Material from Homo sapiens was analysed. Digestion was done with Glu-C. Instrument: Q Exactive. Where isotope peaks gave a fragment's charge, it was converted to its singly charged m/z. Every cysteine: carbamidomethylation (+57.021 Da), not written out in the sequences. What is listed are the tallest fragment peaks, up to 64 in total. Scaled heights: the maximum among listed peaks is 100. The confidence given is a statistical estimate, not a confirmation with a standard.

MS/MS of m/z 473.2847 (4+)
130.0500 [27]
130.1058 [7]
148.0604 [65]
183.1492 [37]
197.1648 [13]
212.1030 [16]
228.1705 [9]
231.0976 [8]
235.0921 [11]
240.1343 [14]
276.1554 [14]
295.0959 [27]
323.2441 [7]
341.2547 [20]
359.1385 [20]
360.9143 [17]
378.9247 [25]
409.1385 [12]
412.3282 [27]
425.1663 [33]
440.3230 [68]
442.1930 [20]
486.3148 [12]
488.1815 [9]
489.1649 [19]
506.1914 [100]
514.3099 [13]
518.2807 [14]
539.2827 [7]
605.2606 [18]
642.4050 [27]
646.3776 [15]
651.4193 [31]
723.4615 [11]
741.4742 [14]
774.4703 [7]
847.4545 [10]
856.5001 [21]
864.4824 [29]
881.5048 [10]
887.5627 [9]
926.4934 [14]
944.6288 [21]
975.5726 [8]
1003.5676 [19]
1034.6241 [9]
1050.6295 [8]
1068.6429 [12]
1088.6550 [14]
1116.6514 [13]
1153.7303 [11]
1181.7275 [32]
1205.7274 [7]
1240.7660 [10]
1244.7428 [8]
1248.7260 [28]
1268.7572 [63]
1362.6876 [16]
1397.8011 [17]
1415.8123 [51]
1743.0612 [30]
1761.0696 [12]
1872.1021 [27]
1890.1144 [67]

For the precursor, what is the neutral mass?
Taking the proton mass 1.00728 off the m/z and then multiplying by 4 gives 1889.110 Da.

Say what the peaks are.
130.0500 = y1-H2O, 148.0604 = y1, 276.1554 = y2, 486.3148 = a5, 514.3099 = b5, 518.2807 = y4, 642.4050 = b6, 646.3776 = y5, 723.4615 = b7-H2O, 741.4742 = b7, 774.4703 = y6, 856.5001 = b8, 887.5627 = y7, 975.5726 = a9, 1003.5676 = b9, 1034.6241 = y8, 1088.6550 = a10, 1116.6514 = b10, 1244.7428 = b11, 1248.7260 = y10, 1743.0612 = b15, 1890.1144 = p

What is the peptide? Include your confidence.
RKGTAKVDFLKKIEKE
P(correct): 99%
Also possible: nothing close

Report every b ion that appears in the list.
b5, b6, b7, b8, b9, b10, b11 and b15.

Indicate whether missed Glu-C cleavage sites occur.
Uncut after E14; total 1.

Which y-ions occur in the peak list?
y1, y2, y4, y5, y6, y7, y8 and y10.

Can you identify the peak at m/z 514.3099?
What appears at m/z 514.3099 is b5, namely the first 5 residues (RKGTA), charge 1+.